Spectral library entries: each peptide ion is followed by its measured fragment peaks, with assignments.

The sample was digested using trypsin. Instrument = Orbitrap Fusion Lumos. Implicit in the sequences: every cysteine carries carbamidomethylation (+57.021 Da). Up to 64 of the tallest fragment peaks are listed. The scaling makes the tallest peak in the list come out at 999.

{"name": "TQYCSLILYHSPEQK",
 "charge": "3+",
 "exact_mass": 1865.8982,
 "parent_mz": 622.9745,
 "data": {"173.128": 137, "175.119": 343, "181.097": 120, "185.164": 188, "187.071": 118, "187.145": 144, "195.076": 139, "201.122": 229, "213.159": 148, "215.139": 137, "216.097": 236, "217.081": 119, "230.113": [497, "b(2)"], "240.133": 150, "258.145": [169, "y(2)-NH3"], "320.126": 136, "324.101": 122, "338.182": 332, "355.162": [152, "int. PEQ"], "449.718": 146, "451.265": 313, "501.263": [642, "y(4)"], "503.271": 176, "540.264": 134, "551.339": 116, "577.306": 114, "588.296": [315, "y(5)"], "597.278": 113, "614.331": [139, "y(10)++"], "632.323": 158, "641.306": 236, "693.318": 527, "703.364": 175, "707.347": [156, "y(6)-H2O"], "719.347": 999, "724.378": 177, "725.357": [492, "y(6)"], "738.373": 155, "776.409": 116, "788.374": [172, "b(13)-NH3++"], "795.412": 118, "802.434": 293, "818.414": 160, "832.426": 165, "842.414": 124, "849.388": [203, "b(7)-NH3"], "852.429": 116, "860.433": 147, "888.414": [544, "y(7)"], "915.520": 202, "928.471": 123, "929.460": 170, "930.488": 160, "932.470": 204, "933.459": 137, "962.472": [147, "b(8)-NH3"], "1001.500": [696, "y(8)"], "1010.460": 259, "1031.522": 320, "1068.499": 165, "1074.476": 140, "1114.578": [384, "y(9)"], "1132.511": 171, "1314.704": [334, "y(11)"]}}
Posterior probability: 99%

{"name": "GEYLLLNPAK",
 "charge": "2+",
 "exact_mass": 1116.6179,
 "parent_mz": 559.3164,
 "data": {"120.081": 30, "129.102": [63, "y(1)-H2O"], "130.086": [34, "y(1)-NH3"], "136.076": [934, "immonium Y"], "141.066": 110, "141.103": [23, "int. PA-CO"], "147.113": [119, "y(1)"], "157.134": 51, "159.077": [225, "a(2)"], "159.113": 23, "169.097": [44, "int. PA"], "175.119": 29, "185.128": 41, "187.071": [262, "b(2)"], "187.144": 85, "199.181": [65, "int. LL-CO"], "200.140": [22, "y(2)-H2O"], "201.123": [40, "y(2)-NH3"], "212.103": [59, "int. NP"], "215.139": 43, "218.150": [80, "y(2)"], "227.176": [89, "int. LL"], "228.135": [51, "int. LN"], "249.160": [272, "int. YL-CO"], "255.135": 36, "265.124": 24, "266.114": 22, "277.155": [160, "int. YL"], "283.140": [41, "int. NPA"], "291.166": 25, "293.114": [24, "int. EY"], "297.193": [46, "y(3)-H2O"], "300.156": 49, "305.114": 53, "315.204": [854, "y(3)"], "316.151": 25, "322.140": [24, "a(3)"], "332.125": [25, "b(3)-H2O"], "341.219": [50, "int. LLN"], "350.135": [399, "b(3)"], "367.198": 34, "390.239": [62, "int. YLL"], "396.224": [23, "int. LNPA"], "404.251": 26, "411.235": [47, "y(4)-H2O"], "412.220": [134, "y(4)-NH3"], "418.198": 59, "429.246": [379, "y(4)"], "435.225": [59, "a(4)"], "463.219": [73, "b(4)"], "519.277": 23, "525.301": [22, "y(5)-NH3"], "531.282": 42, "542.331": [497, "y(5)"], "548.307": 40, "618.344": 44, "655.413": [999, "y(6)"], "731.429": 57, "768.497": [534, "y(7)"], "802.463": 79, "814.405": 72, "903.478": 91, "904.470": 35, "931.562": [271, "y(8)"]}}
Posterior probability: 99%